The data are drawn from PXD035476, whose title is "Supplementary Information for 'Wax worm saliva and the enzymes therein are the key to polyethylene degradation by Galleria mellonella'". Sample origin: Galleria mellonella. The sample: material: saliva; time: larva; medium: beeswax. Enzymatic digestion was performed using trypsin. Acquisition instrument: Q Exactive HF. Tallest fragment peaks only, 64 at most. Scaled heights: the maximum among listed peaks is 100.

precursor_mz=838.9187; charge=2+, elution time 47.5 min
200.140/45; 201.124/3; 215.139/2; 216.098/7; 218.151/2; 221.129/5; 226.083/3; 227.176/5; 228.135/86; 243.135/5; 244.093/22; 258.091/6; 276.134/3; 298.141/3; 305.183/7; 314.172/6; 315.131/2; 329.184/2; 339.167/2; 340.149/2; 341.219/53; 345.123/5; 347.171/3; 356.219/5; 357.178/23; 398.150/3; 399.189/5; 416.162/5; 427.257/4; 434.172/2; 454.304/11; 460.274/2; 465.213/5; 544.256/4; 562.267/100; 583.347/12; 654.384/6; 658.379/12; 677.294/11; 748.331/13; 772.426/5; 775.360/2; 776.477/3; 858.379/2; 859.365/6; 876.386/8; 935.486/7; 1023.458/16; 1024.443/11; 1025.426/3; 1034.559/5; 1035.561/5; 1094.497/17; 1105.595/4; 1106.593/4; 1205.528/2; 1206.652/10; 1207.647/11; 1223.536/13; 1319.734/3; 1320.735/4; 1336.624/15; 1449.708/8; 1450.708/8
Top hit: (cam)-VAILEAFQADPC(cam)SAK (prob. 0.75)
Observed mass: 1675.823 Da
Interpreted peaks:
- a2, 200.140
- y2-NH3, 201.124
- internal LE-CO, 215.139
- y2, 218.151
- internal IL, 227.176
- b2, 228.135
- internal LE, 243.135
- internal PC(cam), 258.091
- internal FQ, 276.134
- y3, 305.183
- internal LEA, 314.172
- internal QAD, 315.131
- b3, 341.219
- internal PC(cam)S, 345.123
- internal AFQ, 347.171
- internal ILE, 356.219
- internal PC(cam)SA, 416.162
- internal AILE, 427.257
- b4, 454.304
- y4, 465.213
- y5-H2O, 544.256
- y5, 562.267
- b5, 583.347
- b6, 654.384
- y6, 677.294
- y7, 748.331
- y8-H2O, 858.379
- y8-NH3, 859.365
- y8, 876.386
- y9, 1023.458
- y10, 1094.497
- y11-H2O, 1205.528
- y11, 1223.536
- y12, 1336.624
- y13, 1449.708
- y13 13C, 1450.708